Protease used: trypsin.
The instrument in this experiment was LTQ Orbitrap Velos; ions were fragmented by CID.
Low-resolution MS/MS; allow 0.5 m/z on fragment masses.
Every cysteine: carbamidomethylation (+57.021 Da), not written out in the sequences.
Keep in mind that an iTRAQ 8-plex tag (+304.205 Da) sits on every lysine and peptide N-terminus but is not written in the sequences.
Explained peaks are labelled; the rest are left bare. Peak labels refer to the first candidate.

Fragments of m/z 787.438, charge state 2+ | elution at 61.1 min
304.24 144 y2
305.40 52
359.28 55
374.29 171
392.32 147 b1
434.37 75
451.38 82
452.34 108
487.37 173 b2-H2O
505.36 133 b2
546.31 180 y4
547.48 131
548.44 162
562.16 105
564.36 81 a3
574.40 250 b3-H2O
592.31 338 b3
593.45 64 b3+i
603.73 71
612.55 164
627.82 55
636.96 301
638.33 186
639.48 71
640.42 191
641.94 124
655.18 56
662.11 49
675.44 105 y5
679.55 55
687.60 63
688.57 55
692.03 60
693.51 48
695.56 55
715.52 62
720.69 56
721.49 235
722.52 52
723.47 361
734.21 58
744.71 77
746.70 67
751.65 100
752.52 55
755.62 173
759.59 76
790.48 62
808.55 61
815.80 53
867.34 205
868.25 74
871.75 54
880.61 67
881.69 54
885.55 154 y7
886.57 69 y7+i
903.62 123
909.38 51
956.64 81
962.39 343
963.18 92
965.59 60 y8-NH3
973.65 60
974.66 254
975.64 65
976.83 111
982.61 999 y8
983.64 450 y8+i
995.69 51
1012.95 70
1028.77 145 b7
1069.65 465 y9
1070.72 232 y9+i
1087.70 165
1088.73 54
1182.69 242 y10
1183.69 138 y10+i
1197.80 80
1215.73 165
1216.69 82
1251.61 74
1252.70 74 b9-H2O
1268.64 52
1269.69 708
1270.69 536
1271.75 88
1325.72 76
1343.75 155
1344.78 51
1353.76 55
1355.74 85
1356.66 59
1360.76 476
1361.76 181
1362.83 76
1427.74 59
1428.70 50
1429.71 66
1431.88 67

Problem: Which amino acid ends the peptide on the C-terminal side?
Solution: Arginine (R).

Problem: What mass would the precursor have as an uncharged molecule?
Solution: In daltons, 1572.861, from (m/z − 1.00728) × 2.

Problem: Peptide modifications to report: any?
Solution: Nope.

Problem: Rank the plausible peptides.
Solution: SLSPPLELEER (99%)